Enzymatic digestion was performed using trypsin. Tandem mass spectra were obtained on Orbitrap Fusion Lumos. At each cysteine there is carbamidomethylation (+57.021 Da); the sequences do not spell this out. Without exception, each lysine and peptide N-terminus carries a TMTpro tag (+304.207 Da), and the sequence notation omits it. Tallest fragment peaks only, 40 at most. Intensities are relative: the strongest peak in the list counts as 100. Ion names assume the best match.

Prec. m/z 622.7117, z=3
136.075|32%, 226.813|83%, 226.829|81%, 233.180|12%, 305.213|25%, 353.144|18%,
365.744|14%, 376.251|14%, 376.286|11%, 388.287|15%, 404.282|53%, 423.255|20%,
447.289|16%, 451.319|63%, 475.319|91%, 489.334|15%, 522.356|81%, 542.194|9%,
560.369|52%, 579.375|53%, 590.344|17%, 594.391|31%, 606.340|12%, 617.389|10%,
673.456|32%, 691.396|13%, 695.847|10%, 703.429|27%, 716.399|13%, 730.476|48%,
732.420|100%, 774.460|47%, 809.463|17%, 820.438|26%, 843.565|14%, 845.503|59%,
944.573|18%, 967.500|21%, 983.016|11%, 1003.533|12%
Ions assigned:
  305.213 whole tag
  376.251 b1
  451.319 y1
  489.334 b2
  522.356 y2
  579.375 y3
  617.389 b4
  691.396 y4-NH3
  732.420 b5
  809.463 y5
  845.503 b6
  944.573 b7
Putative peptide: ALGAN[Deamidated]LVLTEGAK [98%]
PTMs: deamidation on N5
Precursor error: +0.7 ppm
Intensity explained: 36%
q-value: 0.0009